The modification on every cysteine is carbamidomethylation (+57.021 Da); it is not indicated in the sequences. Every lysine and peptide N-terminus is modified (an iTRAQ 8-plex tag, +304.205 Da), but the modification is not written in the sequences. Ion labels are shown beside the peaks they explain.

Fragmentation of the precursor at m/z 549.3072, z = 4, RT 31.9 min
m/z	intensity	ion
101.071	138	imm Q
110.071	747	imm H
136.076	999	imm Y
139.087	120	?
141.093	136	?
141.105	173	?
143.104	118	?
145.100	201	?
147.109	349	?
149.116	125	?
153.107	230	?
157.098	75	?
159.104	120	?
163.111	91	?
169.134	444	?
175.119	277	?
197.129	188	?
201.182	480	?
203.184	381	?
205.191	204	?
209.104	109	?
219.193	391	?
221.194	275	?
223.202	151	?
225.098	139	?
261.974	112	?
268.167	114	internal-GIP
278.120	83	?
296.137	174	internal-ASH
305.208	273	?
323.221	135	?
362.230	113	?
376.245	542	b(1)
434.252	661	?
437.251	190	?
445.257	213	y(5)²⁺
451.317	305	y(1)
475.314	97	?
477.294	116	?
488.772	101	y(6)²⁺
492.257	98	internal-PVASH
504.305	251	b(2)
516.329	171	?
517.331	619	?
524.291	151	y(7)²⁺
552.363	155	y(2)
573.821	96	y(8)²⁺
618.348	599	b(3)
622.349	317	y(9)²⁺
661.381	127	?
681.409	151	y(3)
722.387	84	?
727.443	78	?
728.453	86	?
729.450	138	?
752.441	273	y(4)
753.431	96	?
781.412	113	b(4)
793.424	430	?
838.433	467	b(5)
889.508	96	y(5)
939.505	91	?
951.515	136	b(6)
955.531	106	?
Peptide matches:
* AQNYGIPVASHAETK, firm, 99%
Elemental formula: C83[13C]14H156N26[15N]2O29 | Theoretical neutral mass: 2193.2003 Da | Matched intensity: 42% | Backbone bonds with an ion: 14 of 14 | From protein: Ubiquitin like modifier activating enzyme 7 (UBA7, A0A452E6Z0) | Residues: 816-830 | Order not fixed by the main ion series: none

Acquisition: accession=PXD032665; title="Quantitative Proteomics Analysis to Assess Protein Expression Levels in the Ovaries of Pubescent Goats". Organism of origin: Capra hircus. Sample details: strain: Anhui white goat; material: ovary; itraq mix: prepubertal and pubertal ovaries. Enzymatic digestion was performed using trypsin. Measured on Q Exactive HF.